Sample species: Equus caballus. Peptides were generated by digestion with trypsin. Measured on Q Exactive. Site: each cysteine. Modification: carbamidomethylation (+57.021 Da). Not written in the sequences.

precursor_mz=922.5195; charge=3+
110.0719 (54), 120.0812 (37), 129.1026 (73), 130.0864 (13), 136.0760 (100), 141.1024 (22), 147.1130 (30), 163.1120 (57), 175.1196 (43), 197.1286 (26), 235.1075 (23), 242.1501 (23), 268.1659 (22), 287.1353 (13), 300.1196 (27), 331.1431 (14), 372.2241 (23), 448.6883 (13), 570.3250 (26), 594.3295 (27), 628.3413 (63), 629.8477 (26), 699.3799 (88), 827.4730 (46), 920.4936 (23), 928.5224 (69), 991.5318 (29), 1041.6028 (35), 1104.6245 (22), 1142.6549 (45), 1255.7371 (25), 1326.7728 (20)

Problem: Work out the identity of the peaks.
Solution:
| m/z | ion |
|---|---|
| 175.1196 | y1 |
| 628.3413 | y5 |
| 699.3799 | y6 |
| 827.4730 | y7 |
| 928.5224 | y8 |
| 1041.6028 | y9 |
| 1142.6549 | y10 |
| 1255.7371 | y11 |
| 1326.7728 | y12 |
| 287.1353 | b4 |
| 570.3250 | b7 |
| 920.4936 | b11 |
| 991.5318 | b12 |
| 1104.6245 | b13 |
| 594.3295 | b14-18(2+) |
| 629.8477 | b15-18(2+) |
| 235.1075 | int(AY) |
| 242.1501 | int(AGL) |
| 110.0719 | H immonium |
| 136.0760 | Y immonium |

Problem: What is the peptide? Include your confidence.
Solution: ASAGLLGAHAAAITAYALTLTKAPENLR, probability 99%

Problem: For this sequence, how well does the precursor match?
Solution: The theoretical m/z is 922.5151, which gives an error of +4.7 ppm.

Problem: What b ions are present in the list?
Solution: b4, b7, b11, b12 and b13.

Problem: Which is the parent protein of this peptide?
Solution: C4a anaphylatoxin (LOC100059239, A0A9L0R7H5), residues 1183 to 1210.

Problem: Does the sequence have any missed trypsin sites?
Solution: 1 in total, after K22.